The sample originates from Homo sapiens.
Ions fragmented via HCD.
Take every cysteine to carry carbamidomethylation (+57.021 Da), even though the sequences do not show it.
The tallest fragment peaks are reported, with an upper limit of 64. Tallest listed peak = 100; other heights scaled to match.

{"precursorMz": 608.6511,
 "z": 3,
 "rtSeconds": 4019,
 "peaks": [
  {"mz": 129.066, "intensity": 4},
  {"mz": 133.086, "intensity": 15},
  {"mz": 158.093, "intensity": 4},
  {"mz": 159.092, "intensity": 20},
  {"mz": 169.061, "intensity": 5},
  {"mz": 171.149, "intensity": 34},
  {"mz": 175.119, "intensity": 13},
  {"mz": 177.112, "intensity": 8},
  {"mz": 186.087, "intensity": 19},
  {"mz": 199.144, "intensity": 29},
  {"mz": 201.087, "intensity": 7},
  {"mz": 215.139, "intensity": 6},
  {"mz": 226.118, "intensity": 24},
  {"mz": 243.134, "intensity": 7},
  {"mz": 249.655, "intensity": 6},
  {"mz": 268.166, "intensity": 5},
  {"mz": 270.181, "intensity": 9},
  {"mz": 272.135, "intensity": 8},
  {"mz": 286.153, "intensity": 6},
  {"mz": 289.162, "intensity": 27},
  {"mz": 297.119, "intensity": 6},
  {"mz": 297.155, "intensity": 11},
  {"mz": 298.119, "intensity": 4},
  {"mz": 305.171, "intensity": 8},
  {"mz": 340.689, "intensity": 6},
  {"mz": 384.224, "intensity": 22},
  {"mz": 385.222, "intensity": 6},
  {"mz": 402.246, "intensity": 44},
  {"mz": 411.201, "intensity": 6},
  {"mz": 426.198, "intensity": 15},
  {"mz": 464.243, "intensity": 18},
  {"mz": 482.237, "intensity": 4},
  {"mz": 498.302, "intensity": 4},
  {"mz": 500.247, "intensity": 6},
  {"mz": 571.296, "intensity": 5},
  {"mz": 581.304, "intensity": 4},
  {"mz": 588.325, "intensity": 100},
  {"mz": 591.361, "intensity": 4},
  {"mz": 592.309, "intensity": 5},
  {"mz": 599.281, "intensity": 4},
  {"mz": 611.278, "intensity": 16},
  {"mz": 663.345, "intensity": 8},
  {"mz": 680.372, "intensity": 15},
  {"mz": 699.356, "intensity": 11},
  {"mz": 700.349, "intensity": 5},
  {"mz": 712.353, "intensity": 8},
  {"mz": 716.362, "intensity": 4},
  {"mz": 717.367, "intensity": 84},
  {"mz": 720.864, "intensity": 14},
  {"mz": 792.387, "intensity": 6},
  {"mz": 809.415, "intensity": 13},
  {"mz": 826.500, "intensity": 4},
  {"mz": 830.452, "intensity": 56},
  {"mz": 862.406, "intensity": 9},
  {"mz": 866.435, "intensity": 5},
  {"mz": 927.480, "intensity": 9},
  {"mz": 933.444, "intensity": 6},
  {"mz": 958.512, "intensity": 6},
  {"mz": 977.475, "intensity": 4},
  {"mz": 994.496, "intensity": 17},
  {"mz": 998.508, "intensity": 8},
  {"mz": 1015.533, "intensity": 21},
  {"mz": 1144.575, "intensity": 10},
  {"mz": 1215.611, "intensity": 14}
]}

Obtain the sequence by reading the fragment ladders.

At charge 3+, a precursor m/z of 608.6511 gives a neutral mass of 1822.931 Da.

Reading the y ions from the C-terminus, with water plus a proton (19.018) as the start:
y1 175.119: +156.101 = R
y2 289.162: +114.043 = N
y3 402.246: +113.084 = L/I
y4 588.325: +186.079 = W
y5 717.367: +129.042 = perhaps E
y6 830.452: +113.085 = L/I
y7 958.512: +128.060 = Q
y8 1015.533: +57.021 = G
y9 1144.575: +129.042 = E
y10 1215.611: +71.036 = A
End of the y ladder to MH+: 608.33 = residues left unassigned

We read the b series from the N-terminus, starting from a proton (1.007):
b2 199.144: +198.137 = perhaps V + V
b3 270.181: +71.037 = A
b4 384.224: +114.043 = N
b(n) 680.372: +296.148 = residues left unassigned
b(n) 809.415: +129.043 = E
b(n) 866.435: +57.020 = G
b(n) 994.496: +128.061 = Q

Given the precursor mass, the b ion at 384.224 and the y ion at 1215.611 break bonds that are 225.11 apart: possibly P + Q (order not shown)

That gives [gap 198.137]AN[gap 225.11]AEGQL[gap 129.042]WLNR; these steps do not settle the rest. Each L may be isoleucine.

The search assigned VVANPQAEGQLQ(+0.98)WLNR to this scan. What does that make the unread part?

VV accounts for the 198.137 gap (calc. 198.137).
PQ accounts for the 225.11 gap (calc. 225.111).
Q(+0.98) accounts for the 129.042 gap (calc. 129.043).
Total: 1822.933 Da calculated, 1822.931 Da from the precursor.

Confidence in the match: 0.99
Peak labels: 158.093 [y1-NH3], 159.092 [imm W], 171.149 [a2], 175.119 [y1], 186.087 [int. AN], 199.144 [b2], 201.087 [int. AE], 215.139 [int. LQ(+0.98)-CO], 226.118 [int. PQ], 243.134 [int. LQ(+0.98)], 270.181 [b3], 272.135 [y2-NH3], 286.153 [y4-NH3++], 289.162 [y2], 297.155 [int. PQA], 384.224 [b4], 385.222 [y3-NH3], 402.246 [y3], 411.201 [int. ANPQ], 426.198 [int. PQAE], 571.296 [y4-NH3], 588.325 [y4], 592.309 [b6-NH3], 611.278 [int. PQAEGQ], 663.345 [b7-NH3], 680.372 [b7], 712.353 [y12-NH3++], 717.367 [y5], 720.864 [y12++], 792.387 [b8-NH3], 809.415 [b8], 830.452 [y6], 866.435 [b9], 958.512 [y7], 977.475 [b10-NH3], 994.496 [b10], 998.508 [y8-NH3], 1015.533 [y8], 1144.575 [y9], 1215.611 [y10]